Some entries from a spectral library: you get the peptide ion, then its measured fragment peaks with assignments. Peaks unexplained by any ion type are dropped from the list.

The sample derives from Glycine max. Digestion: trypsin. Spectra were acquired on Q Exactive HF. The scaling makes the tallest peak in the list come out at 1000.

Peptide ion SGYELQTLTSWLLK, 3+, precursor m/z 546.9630
117.066 <72> [a2]
129.102 <172> [y1-18]
130.086 <76> [y1-17]
136.076 <1000> [Imm-Y]
145.060 <167> [b2]
147.112 <220> [y1]
159.092 <300> [Imm-W]
187.144 <78> [y3(2+)]
193.097 <140> [internal GY-28]
197.128 <76> [internal TL-18]
215.139 <143> [internal TL]
221.092 <78> [internal GY]
242.149 <47> [internal LQ]
246.124 <41> [internal SW-28]
260.196 <209> [y2]
265.119 <175> [internal YE-28]
272.174 <39> [internal WL-28]
274.119 <57> [internal SW]
293.112 <192> [internal YE]
300.169 <62> [internal WL]
308.124 <208> [b3]
350.134 <77> [internal GYE]
357.156 <203> [internal TSW-18]
373.283 <156> [y3]
375.165 <128> [internal TSW]
387.203 <58> [internal SWL]
419.157 <53> [b4-18]
437.165 <260> [b4]
488.252 <67> [internal LTSW]
550.247 <82> [b5]
559.361 <74> [y4]
646.396 <169> [y5]
747.439 <421> [y6]
860.529 <85> [y7]
961.573 <74> [y8]
Estimated probability: 0.99

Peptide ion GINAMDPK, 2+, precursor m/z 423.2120
70.066 <124> [Imm-P]
84.081 <81> [Imm-K-17]
86.097 <1000> [Imm-L/I]
87.056 <65> [Imm-N]
88.040 <22> [Imm-D]
101.108 <23> [Imm-K]
104.053 <29> [Imm-M]
129.102 <153> [y1-18]
130.086 <63> [y1-17]
143.118 <575> [a2]
147.113 <165> [y1]
158.092 <42> [internal NA-28]
171.112 <78> [b2]
186.087 <50> [internal NA]
226.154 <76> [y2-18]
244.165 <475> [y2]
285.157 <19> [b3]
561.269 <26> [y5]
675.310 <30> [y6]
Estimated probability: 0.95

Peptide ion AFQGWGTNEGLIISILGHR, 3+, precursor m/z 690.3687
158.092 <36> [y1-17]
159.077 <36> [internal GT]
159.091 <261> [Imm-W]
173.128 <135> [internal IS-28]
175.119 <343> [y1]
186.086 <116> [internal QG]
191.118 <543> [a2]
195.086 <39> [internal GH]
199.180 <106> [internal LI-28]
201.123 <146> [internal IS]
219.112 <167> [b2]
227.174 <50> [internal LI]
276.134 <120> [internal FQ]
284.198 <45> [internal GLI]
312.178 <49> [y2]
347.171 <39> [b3]
352.169 <46> [y3-17]
369.199 <352> [y3]
372.167 <37> [internal QGW]
402.163 <35> [internal GTNE]
404.192 <103> [b4]
414.196 <49> [internal NEGL]
482.281 <341> [y4]
595.363 <273> [y5]
682.398 <1000> [y6]
740.416 <45> [y14(2+)]
795.482 <958> [y7]
890.554 <42> [y8-18]
908.565 <559> [y8]
1021.648 <140> [y9]
1078.671 <341> [y10]
1207.706 <95> [y11]
1208.711 <106> [y11 isotope]
1321.764 <48> [y12]
1322.760 <58> [y12 isotope]
1479.816 <46> [y14]
Estimated probability: 0.99

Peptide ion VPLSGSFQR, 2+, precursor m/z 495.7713
70.066 <1000> [Imm-P]
72.081 <281> [Imm-V]
84.045 <11> [Imm-Q-17]
86.097 <224> [Imm-L/I]
101.071 <11> [Imm-Q]
120.081 <55> [Imm-F]
158.092 <24> [y1-17]
169.133 <183> [a2]
175.119 <118> [y1]
183.149 <582> [internal PL-28]
197.128 <197> [b2]
201.123 <32> [internal LS]
211.144 <210> [internal PL]
286.151 <36> [y2-17]
298.176 <60> [internal PLS]
303.176 <10> [y2]
446.233 <57> [y8(2+)]
450.242 <22> [y3]
537.273 <24> [y4]
594.298 <163> [y5]
663.314 <26> [y6-18]
664.306 <26> [y6-17]
681.329 <736> [y6]
776.398 <24> [y7-18]
794.413 <379> [y7]
891.468 <108> [y8]
Estimated probability: 0.99

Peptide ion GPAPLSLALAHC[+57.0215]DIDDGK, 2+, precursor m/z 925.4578
127.087 <565> [a2]
129.102 <328> [y1-18]
130.086 <87> [y1-17]
141.102 <51> [internal PA-28]
147.113 <134> [y1]
155.081 <860> [b2]
169.097 <139> [internal PA]
183.149 <747> [internal PL-28]
201.123 <116> [internal LS]
204.134 <1000> [y2]
208.108 <321> [b3-18]
211.144 <443> [internal PL]
226.119 <583> [b3]
272.160 <83> [internal SLA]
276.066 <74> [internal C[+57.0215]D]
280.166 <387> [internal PLS-18]
298.176 <632> [internal PLS]
319.161 <608> [y3]
323.169 <151> [b4]
408.261 <323> [a5]
411.260 <244> [internal PLSL]
434.187 <468> [y4]
436.256 <252> [b5]
482.297 <289> [internal PLSLA]
505.281 <109> [b6-18]
547.275 <365> [y5]
595.380 <119> [internal PLSLAL]
636.373 <117> [b7]
662.299 <165> [y6]
698.839 <103> [y13-18(2+)]
812.911 <163> [y15(2+)]
813.409 <303> [y15(2+) isotope]
822.327 <487> [y7]
959.386 <784> [y8]
1012.416 <117> [y9-18]
1030.422 <878> [y9]
1143.497 <610> [y10]
1214.552 <868> [y11]
1327.639 <385> [y12]
1414.685 <648> [y13]
1624.791 <356> [y15]
1695.832 <136> [y16]
Estimated probability: 0.99